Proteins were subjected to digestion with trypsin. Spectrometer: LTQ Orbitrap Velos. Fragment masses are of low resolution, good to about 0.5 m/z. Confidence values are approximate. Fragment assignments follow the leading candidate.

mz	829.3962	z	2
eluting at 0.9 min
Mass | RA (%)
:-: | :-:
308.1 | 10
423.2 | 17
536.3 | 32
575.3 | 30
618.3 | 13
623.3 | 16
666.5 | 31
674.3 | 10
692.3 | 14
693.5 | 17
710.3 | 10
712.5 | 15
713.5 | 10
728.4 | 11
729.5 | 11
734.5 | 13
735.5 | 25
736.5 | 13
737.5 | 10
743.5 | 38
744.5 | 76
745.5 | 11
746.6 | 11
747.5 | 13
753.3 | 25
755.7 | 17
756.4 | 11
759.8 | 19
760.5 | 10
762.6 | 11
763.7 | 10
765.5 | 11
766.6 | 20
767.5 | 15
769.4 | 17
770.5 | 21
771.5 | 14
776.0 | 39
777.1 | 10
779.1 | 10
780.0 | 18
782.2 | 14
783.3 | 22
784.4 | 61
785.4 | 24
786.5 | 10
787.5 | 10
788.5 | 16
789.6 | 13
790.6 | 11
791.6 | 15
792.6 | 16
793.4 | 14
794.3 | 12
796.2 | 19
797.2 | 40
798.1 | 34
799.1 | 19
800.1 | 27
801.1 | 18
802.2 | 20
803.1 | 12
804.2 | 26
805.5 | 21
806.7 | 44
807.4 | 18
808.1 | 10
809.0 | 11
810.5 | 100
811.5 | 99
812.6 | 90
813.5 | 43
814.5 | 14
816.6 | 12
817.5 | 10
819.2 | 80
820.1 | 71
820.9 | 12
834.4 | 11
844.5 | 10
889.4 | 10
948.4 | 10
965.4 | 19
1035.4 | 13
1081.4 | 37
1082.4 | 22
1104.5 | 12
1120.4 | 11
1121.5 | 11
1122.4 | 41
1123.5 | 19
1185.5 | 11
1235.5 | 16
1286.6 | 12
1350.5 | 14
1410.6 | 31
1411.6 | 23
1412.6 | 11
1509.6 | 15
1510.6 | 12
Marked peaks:
y8	948.4
y9 +S	1035.4
y10 +S	1122.4
y11 +I	1235.5
y11 2+	618.3
y12 +D	1350.5
y13 2+ +H	744.5
y14 2+ +A	780.0
b3 +VAH	308.1
b4 +D	423.2
b5 +I	536.3
b6 +S	623.3
b7 +S	710.3
b7-H2O	692.3
y10 isotope	1123.5
Suggested sequence: VAHDISSYSFVAM[Dioxidation]AK
Match confidence: 65%
Observed mass: 1656.778 Da